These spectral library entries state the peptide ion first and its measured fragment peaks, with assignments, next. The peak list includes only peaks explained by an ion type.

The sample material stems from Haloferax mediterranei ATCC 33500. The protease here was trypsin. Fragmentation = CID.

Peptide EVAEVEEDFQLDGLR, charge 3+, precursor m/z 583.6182
m/z 72.080: 482 [imm V]
m/z 84.043: 349 [imm E-H2O]
m/z 86.096: 842 [imm L/I]
m/z 88.038: 93 [imm D]
m/z 101.070: 120 [imm Q]
m/z 102.054: 135 [a1]
m/z 120.081: 999 [imm F]
m/z 175.119: 108 [y1]
m/z 201.087: 168 [internal AE]
m/z 201.124: 372 [a2]
m/z 229.115: 119 [b2]
m/z 242.147: 186 [internal QL]
m/z 259.092: 85 [internal EE]
m/z 282.140: 151 [b3-H2O]
m/z 288.200: 84 [y2]
m/z 300.155: 171 [b3]
m/z 345.224: 183 [y3]
m/z 358.162: 100 [internal EVE]
m/z 411.183: 167 [b4-H2O]
m/z 429.195: 126 [b4]
m/z 460.251: 328 [y4]
m/z 510.257: 115 [b5-H2O]
m/z 573.337: 345 [y5]
m/z 657.302: 60 [b6]
m/z 684.365: 78 [y6-NH3]
m/z 701.387: 204 [y6]
m/z 848.452: 120 [y7]
m/z 901.381: 128 [b8]
m/z 1176.501: 71 [b10]
Assignment confidence: very high

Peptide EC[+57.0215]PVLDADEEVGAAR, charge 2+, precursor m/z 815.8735
m/z 86.096: 149 [imm L/I]
m/z 102.053: 202 [a1]
m/z 175.117: 222 [y1]
m/z 229.120: 164 [internal LD]
m/z 262.082: 202 [a2]
m/z 290.080: 765 [b2]
m/z 310.213: 121 [internal PVL]
m/z 374.216: 168 [y4]
m/z 425.240: 317 [internal PVLD]
m/z 468.184: 123 [b4-H2O]
m/z 473.284: 285 [y5]
m/z 486.199: 214 [b4]
m/z 581.277: 105 [b5-H2O]
m/z 671.339: 999 [y13 2+]
m/z 731.355: 163 [y7]
m/z 806.863: 243 [p-H2O 2+]
m/z 846.396: 112 [y8]
m/z 917.433: 355 [y9]
m/z 1032.464: 325 [y10]
m/z 1145.543: 441 [y11]
m/z 1341.659: 485 [y13]
Assignment confidence: very high

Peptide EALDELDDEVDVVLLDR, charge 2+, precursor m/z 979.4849
m/z 72.080: 426 [imm V]
m/z 86.095: 999 [imm L/I]
m/z 173.093: 300 [a2]
m/z 201.087: 482 [b2]
m/z 290.146: 394 [y2]
m/z 403.226: 559 [y3]
m/z 429.193: 471 [b4]
m/z 516.313: 329 [y4]
m/z 558.241: 390 [b5]
m/z 615.381: 438 [y5]
m/z 671.321: 345 [b6]
m/z 786.352: 232 [b7]
m/z 829.474: 758 [y7]
m/z 928.536: 302 [y8]
m/z 1287.635: 370 [y11]
Assignment confidence: very high